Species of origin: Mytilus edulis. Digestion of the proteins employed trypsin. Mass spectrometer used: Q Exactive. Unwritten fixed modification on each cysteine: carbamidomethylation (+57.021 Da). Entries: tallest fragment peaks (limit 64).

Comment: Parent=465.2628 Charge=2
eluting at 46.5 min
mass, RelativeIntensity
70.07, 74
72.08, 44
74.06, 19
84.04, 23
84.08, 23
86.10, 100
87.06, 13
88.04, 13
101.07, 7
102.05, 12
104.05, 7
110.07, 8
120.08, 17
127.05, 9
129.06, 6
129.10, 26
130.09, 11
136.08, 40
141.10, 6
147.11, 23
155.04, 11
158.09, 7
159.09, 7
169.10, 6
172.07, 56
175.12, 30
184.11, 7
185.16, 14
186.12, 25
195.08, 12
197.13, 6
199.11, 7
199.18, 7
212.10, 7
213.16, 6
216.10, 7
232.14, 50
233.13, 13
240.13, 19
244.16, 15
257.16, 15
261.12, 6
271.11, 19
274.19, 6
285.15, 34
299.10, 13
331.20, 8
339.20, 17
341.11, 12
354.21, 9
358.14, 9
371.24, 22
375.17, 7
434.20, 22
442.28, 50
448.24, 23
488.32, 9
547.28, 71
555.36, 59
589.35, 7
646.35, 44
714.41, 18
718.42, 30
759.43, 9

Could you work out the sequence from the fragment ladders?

Neutral mass 928.511 Da (precursor m/z 465.2628, 2+).

Take water plus a proton (19.018) as the start and read the y series from the C-terminus:
y1 175.12: +156.10 = R
y2 274.19: +99.07 = V
y3 371.24: +97.05 = P
y4 442.28: +71.04 = A
y5 555.36: +113.08 = L/I
y6 718.42: +163.06 = Y
MH+ - last y ion: 211.10 = a gap that could be N + P

b ladder, read from the N-terminal end, beginning with a proton (1.007):
b2 212.10: +211.09 = a gap that could be N + P
b3 375.17: +163.07 = Y

Result: <211.09>YLAPVR, incomplete where a mass is shown. Mass does not tell L from I, so L stands for either.

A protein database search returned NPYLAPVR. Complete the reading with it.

- NP: calculated 211.096, observed 211.09
The peptide's calculated mass is 928.513 Da.

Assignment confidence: very high
Assigned peaks: 70.07 immonium P, 72.08 immonium V, 86.10 immonium L/I, 87.06 a1, 136.08 immonium Y, 141.10 int(AP-28), 158.09 y1-17, 169.10 int(AP), 175.12 y1, 184.11 a2, 195.08 b2-17, 197.13 int(PV), 212.10 b2, 233.13 int(PY-28), 257.16 y2-17, 261.12 int(PY), 274.19 y2, 354.21 y3-17, 358.14 b3-17, 371.24 y3, 375.17 b3, 442.28 y4, 555.36 y5, 718.42 y6